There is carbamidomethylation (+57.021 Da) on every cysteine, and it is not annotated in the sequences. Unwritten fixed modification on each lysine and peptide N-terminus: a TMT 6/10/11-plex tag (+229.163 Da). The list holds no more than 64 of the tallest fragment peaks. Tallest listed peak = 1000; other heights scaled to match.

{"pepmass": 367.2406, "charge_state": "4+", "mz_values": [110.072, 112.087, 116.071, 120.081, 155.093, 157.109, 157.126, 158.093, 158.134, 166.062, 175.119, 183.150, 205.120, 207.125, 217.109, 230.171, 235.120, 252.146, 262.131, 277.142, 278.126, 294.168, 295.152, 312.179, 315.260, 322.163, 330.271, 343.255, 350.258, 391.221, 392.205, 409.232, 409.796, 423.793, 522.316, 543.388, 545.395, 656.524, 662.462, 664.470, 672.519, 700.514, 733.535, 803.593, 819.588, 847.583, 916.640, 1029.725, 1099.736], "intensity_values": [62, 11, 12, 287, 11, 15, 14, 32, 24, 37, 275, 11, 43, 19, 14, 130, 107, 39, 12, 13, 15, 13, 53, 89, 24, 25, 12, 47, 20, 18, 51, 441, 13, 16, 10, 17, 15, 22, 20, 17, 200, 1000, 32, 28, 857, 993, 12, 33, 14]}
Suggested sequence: IKFPLPHR
Reliability: 99%
Other possibilities: none
Formula: C65[13C]8H118N16[15N]2O13 | Matched intensity: 91% | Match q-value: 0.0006 | Protein match: Large ribosomal subunit protein eL20 (RPL18A, Q02543) | Protein positions: 150-157
Fragment ions:
* 110.072 = Imm-H
* 112.087 = Imm-R-NH3
* 120.081 = Imm-F
* 157.109 = y1-H2O+
* 158.093 = y1-NH3+
* 175.119 = y1+
* 205.120 = y3++
* 207.125 = int. PH-CO
* 230.171 = intact tag
* 235.120 = int. PH
* 294.168 = y2-H2O+
* 295.152 = y2-NH3+
* 312.179 = y2+
* 315.260 = a1+
* 343.255 = b1+
* 391.221 = y3-H2O+
* 392.205 = y3-NH3+
* 409.232 = y3+
* 522.316 = y4+
* 672.519 = a2+
* 700.514 = b2+
* 819.588 = a3+
* 847.583 = b3+

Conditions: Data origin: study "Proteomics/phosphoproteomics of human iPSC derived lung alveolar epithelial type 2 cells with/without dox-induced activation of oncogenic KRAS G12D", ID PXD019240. The material is from Homo sapiens. Conditions of this sample: strain: iPSC line with NKX2-1 GFP and SFTPC tdTomato reporters; material: iPSC-derived alveolar epithelial type 2 cells; genotype: doxycycline-inducible KRAS G12D in AAVS1; extract: whole proteome; tmt mix: doxycycline vs vehicle. Enzyme used for proteolysis: trypsin. These spectra were measured on Q Exactive HF-X. Fragments with a clear isotope pattern were recalculated as singly charged ions.